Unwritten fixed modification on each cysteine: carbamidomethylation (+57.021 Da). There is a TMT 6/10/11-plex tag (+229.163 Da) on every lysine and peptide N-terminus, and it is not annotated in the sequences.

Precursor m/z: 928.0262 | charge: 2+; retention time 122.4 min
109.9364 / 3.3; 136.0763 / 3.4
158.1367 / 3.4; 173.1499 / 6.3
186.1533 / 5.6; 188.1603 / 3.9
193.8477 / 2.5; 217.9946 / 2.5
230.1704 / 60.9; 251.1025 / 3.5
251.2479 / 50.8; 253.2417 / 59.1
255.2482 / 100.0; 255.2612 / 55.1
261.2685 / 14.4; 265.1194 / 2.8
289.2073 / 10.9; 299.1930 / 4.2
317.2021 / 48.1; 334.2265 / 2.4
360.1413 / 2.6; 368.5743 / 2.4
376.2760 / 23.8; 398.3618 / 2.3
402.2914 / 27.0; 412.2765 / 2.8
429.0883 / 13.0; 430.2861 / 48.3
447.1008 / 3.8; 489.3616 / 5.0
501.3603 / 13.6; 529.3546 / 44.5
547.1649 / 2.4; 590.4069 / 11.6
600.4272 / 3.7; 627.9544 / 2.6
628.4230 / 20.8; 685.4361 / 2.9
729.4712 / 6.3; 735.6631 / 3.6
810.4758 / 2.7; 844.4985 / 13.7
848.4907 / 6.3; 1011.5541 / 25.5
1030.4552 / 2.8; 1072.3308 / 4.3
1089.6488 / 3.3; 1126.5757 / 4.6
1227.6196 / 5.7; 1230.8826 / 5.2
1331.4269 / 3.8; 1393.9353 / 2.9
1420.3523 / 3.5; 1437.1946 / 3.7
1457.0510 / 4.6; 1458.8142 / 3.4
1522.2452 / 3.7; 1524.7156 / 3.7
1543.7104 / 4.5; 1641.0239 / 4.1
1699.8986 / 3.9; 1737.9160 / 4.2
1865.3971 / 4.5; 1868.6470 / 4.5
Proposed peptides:
1. SIVVTN[+0.9840]YEETIK, probability 0.99
Calculated mass: 1854.0392 Da
Mass error: -0.7 ppm
Backbone bonds with an ion: 10 of 11
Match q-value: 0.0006
Stretches of unproven order: none
Fragment matches: y1 (376.2760), y2 (489.3616), y3 (590.4069), y5 (848.4907), y6 (1011.5541), y7 (1126.5757), y8 (1227.6196), b1 (317.2021), b2 (430.2861), b3 (529.3546), b4 (628.4230), b5 (729.4712), b6 (844.4985), b2-H2O (412.2765), a1 (289.2073), a2 (402.2914), a3 (501.3603), a4 (600.4272), internal EET (360.1413), Y immonium (136.0763), cleaved tag (230.1704)

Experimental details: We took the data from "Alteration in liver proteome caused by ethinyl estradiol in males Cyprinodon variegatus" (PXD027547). Taxon: Cyprinodon variegatus. Recorded for this sample: run type: fraction series; material: liver; sex: male; TMT mix: 5 ethinyl estradiol 100 ng/L pools and 5 solvent control (DMSO) pools; time: 7 days exposure. Enzyme: trypsin. MS instrument: LTQ Orbitrap Elite.